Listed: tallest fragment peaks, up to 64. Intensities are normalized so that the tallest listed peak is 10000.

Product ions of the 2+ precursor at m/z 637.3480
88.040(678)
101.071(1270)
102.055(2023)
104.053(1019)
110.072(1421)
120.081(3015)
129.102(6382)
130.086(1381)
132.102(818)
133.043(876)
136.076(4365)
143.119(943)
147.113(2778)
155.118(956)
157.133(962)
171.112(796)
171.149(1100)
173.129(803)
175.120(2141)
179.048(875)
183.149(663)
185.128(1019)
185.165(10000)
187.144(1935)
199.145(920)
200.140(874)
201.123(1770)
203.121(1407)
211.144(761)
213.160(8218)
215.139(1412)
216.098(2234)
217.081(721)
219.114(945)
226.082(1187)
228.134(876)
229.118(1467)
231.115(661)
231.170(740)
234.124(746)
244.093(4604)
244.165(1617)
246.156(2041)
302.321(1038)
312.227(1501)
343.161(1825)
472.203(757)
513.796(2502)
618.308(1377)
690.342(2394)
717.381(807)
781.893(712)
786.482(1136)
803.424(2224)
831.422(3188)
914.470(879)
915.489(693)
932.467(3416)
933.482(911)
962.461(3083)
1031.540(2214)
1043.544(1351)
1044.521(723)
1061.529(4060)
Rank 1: IVVMNVNEVEK
Reliability: possible, 50%
Also possible: LVVMNVNEVEK (possible, 50%)
These differ only by I and L, which have the same mass.
Peak identities for the leading candidate: a2 at 185.165, b2 at 213.160, y1-H2O at 129.102, y9 at 1061.529, y7 at 831.422, y8 at 962.461, y1 at 147.113, imm. E at 102.055, int VNE at 343.161, b3 at 312.227, y1-NH3 at 130.086, y5 at 618.308, imm. M at 104.053, y6 at 717.381, int NEVE at 472.203

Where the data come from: The protein sample was treated with trypsin for digestion.